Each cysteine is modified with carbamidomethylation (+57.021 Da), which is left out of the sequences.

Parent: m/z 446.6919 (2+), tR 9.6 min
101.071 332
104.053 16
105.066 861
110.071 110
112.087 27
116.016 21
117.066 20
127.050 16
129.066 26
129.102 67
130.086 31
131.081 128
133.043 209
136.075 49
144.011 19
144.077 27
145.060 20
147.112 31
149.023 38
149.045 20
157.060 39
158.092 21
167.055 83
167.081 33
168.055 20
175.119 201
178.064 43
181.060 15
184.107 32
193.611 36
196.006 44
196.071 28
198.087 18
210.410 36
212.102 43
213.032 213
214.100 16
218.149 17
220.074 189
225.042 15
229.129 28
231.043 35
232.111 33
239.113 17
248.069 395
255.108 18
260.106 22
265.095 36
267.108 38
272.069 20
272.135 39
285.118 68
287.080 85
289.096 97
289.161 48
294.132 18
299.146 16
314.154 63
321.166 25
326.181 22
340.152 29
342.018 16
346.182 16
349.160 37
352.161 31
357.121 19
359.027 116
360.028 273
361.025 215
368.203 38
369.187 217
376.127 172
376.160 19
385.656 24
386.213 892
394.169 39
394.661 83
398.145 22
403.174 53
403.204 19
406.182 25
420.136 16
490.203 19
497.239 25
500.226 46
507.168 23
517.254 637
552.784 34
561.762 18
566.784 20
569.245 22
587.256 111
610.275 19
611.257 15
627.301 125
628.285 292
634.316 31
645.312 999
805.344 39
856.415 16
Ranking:
1. SCQMPNR | almost certain
PTMs: only the fixed ones | Matched intensity: 57% | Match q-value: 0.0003 | Observed mass: 891.369 Da | Residues the ladder does not order: none
Interpreted peaks: 645.31 (y5) | 386.21 (y3) | 517.25 (y4) | 248.07 (b2) | 101.07 (Q immonium) | 628.29 (y5-NH3) | 369.19 (y3-NH3) | 133.04 (C(cam) immonium) | 175.12 (y1) | 220.07 (a2) | 376.13 (b3) | 289.10 (internal-CQ) | 394.66 (y6-NH3²⁺) | 403.17 (y6²⁺) | 289.16 (y2) | 500.23 (y4-NH3) | 212.10 (internal-PN) | 805.34 (y6) | 272.14 (y2-NH3) | 368.20 (y3-H2O) | 232.11 (internal-QM-CO) | 184.11 (internal-PN-CO) | 112.09 (R-NH3 immonium) | 507.17 (b4) | 260.11 (internal-QM) | 158.09 (y1-NH3) | 420.14 (internal-CQM) | 104.05 (M immonium)

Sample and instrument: The sample is from Actinia fragacea. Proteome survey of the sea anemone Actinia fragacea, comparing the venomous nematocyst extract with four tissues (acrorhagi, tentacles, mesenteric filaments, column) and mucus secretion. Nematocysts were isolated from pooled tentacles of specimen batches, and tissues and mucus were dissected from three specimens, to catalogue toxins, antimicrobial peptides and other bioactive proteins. Experimental condition: material: nematocysts; extract: SDT buffer protein extract, trypsin digest. The proteins had been digested by trypsin. Source instrument: Q Exactive HF.